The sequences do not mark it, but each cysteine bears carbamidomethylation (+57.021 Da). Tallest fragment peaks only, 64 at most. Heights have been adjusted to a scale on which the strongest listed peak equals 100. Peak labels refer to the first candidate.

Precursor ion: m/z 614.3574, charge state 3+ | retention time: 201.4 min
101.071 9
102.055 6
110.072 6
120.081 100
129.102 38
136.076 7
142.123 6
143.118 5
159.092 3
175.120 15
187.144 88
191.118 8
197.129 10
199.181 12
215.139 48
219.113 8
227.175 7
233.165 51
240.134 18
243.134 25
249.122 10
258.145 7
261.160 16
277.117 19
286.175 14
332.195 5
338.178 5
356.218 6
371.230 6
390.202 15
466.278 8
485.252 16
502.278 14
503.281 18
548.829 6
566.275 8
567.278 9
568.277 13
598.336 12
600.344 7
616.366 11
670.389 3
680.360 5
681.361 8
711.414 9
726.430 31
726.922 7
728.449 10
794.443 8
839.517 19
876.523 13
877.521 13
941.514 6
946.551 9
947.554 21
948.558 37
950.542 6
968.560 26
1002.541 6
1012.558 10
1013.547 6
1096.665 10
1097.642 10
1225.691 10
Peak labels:
| m/z | ion |
|---|---|
| 466.28 | y(3) |
| 726.43 | y(5) |
| 839.52 | y(6) |
| 968.56 | y(7) |
| 1096.67 | y(8) |
| 548.83 | y(8)(2+) |
| 1225.69 | y(9) |
| 261.16 | b(2) |
| 390.20 | b(3) |
| 503.28 | b(4) |
| 616.37 | b(5) |
| 1002.54 | b(8) |
| 129.10 | y(1)-H2O |
| 950.54 | y(7)-H2O |
| 1097.64 | b(9)-H2O |
| 233.17 | a(2) |
| 356.22 | ELL internal |
| 371.23 | LEK internal |
| 102.06 | imm E |
| 120.08 | imm F |
| 136.08 | imm Y |
Best match: LFELLEKEILFYRK (confidence 99%)
PTMs: none; Chemical formula: C90H141N19O22; Theoretical neutral mass: 1840.0499 Da; Precursor error: +0.3 ppm; Backbone bonds with an ion: 9 of 13; Protein match: SWI/SNF-related matrix-associated actin-dependent regulator of chromatin subfamily A member 5 (SMARCA5, O60264); Location: 781-794

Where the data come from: In terms of species, the sample is from Homo sapiens. The sample: material: fibroblast cells; treatment: interleukin 1-beta; extract: nuclear protein fraction; method: data-dependent LC-MS/MS, Q Exactive, label-free. Proteolysis: trypsin. The peptide ions were fragmented by HCD.